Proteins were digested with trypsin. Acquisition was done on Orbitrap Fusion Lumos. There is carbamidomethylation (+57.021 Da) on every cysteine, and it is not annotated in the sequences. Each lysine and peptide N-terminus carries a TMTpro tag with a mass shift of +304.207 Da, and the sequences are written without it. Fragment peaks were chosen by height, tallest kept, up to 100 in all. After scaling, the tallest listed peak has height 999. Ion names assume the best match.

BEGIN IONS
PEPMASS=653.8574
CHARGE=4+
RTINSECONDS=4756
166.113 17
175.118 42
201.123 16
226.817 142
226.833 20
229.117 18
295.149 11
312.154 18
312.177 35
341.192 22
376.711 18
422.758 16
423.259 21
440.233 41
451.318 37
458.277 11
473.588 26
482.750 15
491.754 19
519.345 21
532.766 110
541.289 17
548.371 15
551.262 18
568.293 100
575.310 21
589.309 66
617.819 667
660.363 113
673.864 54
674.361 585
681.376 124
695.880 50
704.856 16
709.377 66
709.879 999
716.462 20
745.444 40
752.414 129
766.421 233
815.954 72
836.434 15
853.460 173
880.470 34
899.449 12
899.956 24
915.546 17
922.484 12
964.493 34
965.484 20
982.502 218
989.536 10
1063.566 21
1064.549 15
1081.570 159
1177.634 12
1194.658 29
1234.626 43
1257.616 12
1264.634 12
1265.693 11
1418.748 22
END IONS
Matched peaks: [(175.118, "y_1"), (201.123, "int(VE-28)"), (229.117, "int(VE)"), (295.149, "y_2-17"), (312.177, "y_2"), (341.192, "y_5^2"), (376.711, "y_6^2"), (440.233, "y_3"), (482.750, "y_8-18^2"), (491.754, "y_8^2"), (532.766, "b_8^2"), (541.289, "y_9^2"), (551.262, "y_4-17"), (568.293, "y_4"), (589.309, "b_9^2"), (617.819, "b_10^2"), (674.361, "b_11^2"), (681.376, "y_5"), (709.879, "b_12^2"), (752.414, "y_6"), (766.421, "b_13^2"), (815.954, "b_14^2"), (836.434, "y_7-17"), (853.460, "y_7"), (880.470, "b_15^2"), (922.484, "b_16-17^2"), (964.493, "y_8-18"), (965.484, "y_8-17"), (982.502, "y_8"), (1063.566, "y_9-18"), (1081.570, "y_9"), (1194.658, "y_10"), (1234.626, "b_10"), (1265.693, "y_11"), (1418.748, "b_12")]
Peptide call: DRESGGTGLGLAIVETAIQQHR, probability 0.99
Modifications: only the fixed ones; Formula: C104[13C]7H187N33[15N]2O37; Theoretical neutral mass: 2611.4003 Da; Precursor mass error: +0.1 ppm; Cleavages seen: 14 of 21; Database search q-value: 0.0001; Measured neutral mass: 2611.400 Da